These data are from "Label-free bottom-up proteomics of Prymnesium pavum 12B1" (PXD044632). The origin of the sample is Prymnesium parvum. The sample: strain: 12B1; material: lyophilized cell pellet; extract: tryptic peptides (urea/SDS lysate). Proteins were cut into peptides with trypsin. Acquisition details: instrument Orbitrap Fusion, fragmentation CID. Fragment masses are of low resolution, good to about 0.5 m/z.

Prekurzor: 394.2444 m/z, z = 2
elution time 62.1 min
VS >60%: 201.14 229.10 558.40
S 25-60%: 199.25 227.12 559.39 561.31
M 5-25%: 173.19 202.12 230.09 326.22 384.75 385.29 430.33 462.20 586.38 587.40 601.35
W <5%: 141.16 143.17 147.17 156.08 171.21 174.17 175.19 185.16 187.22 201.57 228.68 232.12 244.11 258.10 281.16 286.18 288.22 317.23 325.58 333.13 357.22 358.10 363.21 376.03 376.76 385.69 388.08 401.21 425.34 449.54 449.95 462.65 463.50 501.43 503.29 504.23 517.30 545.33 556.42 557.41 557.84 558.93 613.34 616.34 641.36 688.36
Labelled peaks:
175.19 y1 +R
232.12 y2 +G
363.21 y3 +M
462.20 y4 +V
561.31 y5 +V
281.16 y5^2
227.12 b2 +LL
326.22 b3 +V
425.34 b4 +V
556.42 b5 +M
613.34 b6 +G
199.25 a2
385.29 parent-18^2
Best hit: LLVVMGR (98%)
Mods: none | Chemical formula: C35H66N10O8S | Matched intensity: 26% | Backbone bonds with an ion: 5 of 6 | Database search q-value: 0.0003 | Source protein: monogalactosyldiacylglycerol synthase (AB1Y20_007868, A0AB34IUY2) | Position in protein: 413-419 | Species: Prymnesium parvum | Order not shown by the fragments: none